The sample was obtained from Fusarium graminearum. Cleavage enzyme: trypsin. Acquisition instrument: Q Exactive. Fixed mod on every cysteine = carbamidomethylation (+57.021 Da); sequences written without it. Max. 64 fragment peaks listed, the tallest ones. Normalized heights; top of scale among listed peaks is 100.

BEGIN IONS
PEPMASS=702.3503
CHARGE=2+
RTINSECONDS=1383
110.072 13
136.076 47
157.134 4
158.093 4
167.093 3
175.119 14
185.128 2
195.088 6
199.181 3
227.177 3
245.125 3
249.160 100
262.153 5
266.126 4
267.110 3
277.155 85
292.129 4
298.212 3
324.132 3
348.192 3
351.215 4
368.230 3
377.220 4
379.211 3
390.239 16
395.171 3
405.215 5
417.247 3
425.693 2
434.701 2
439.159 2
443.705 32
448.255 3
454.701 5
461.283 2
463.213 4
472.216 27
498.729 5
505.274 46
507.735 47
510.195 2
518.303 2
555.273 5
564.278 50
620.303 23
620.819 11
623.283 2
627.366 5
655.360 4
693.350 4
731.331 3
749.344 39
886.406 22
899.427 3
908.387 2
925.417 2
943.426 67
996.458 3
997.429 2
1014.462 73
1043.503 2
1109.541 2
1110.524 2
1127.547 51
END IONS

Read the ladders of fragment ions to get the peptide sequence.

A neutral mass of 1402.686 Da follows from the precursor at m/z 702.3503 with charge 2+.

y ladder as read from the C-terminus, with water plus a proton (19.018) as the base:
y1 175.119: +156.101 = R
y2 262.153: +87.034 = S
y4 448.255: +186.102 = perhaps S + V (order unknown)
y5 505.274: +57.019 = G
y6 620.303: +115.029 = D
y7 749.344: +129.041 = E
y8 886.406: +137.062 = H
y9 943.426: +57.020 = G
y10 1014.462: +71.036 = A
y11 1127.547: +113.085 = L/I
Delta mass, final y ion to intact peptide (MH+): 276.15 = perhaps L/I + Y (order unknown)

From the N-terminus, the b series, with one proton (1.007) as its origin:
b2 277.155: +276.148 = perhaps L/I + Y (order unknown)
b3 390.239: +113.084 = L/I
b? 518.303: +128.064 = perhaps Q, or A + G (order unknown)
b? 655.360: +137.057 = H
b? 899.427: +244.067 = perhaps D + E (order unknown)

Reading, N- to C-terminus: [276.148 Da]LAGHEDG[186.102 Da]SR (unresolved stretches are given as masses). Any L could be I.

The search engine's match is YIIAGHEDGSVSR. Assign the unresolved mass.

The gap of 276.148 is YI, calculated 276.147.
The gap of 186.102 is SV, calculated 186.100.
Whole peptide: calculated 1402.684 Da, measured 1402.686.

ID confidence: confident, 99%
Fragment annotation:
175.12 → y1+ +R
262.15 → y2+ +S
448.26 → y4+ +SV
505.27 → y5+ +G
620.30 → y6+ +D
749.34 → y7+ +E
886.41 → y8+ +H
443.71 → y8++
943.43 → y9+ +G
472.22 → y9++
1014.46 → y10+ +A
507.74 → y10++
1127.55 → y11+ +I
564.28 → y11++
620.82 → y12++ +I
277.16 → b2+ +YI
390.24 → b3+ +I
518.30 → b5+ +AG
655.36 → b6+ +H
899.43 → b8+ +ED
158.09 → y1-NH3+
245.13 → y2-NH3+
731.33 → y7-H2O+
434.70 → y8-H2O++
925.42 → y9-H2O+
463.21 → y9-H2O++
996.46 → y10-H2O+
997.43 → y10-NH3+
498.73 → y10-H2O++
1109.54 → y11-H2O+
1110.52 → y11-NH3+
555.27 → y11-H2O++
249.16 → a2+
627.37 → a6+
693.35 → prec-H2O++
157.13 → int IA-CO
167.09 → int GH-CO
185.13 → int IA
195.09 → int GH
199.18 → int II-CO
227.18 → int II
266.13 → int AGH
267.11 → int HE
298.21 → int IIA
324.13 → int GHE
379.21 → int IAGH
395.17 → int AGHE
439.16 → int GHED
110.07 → Imm-H
136.08 → Imm-Y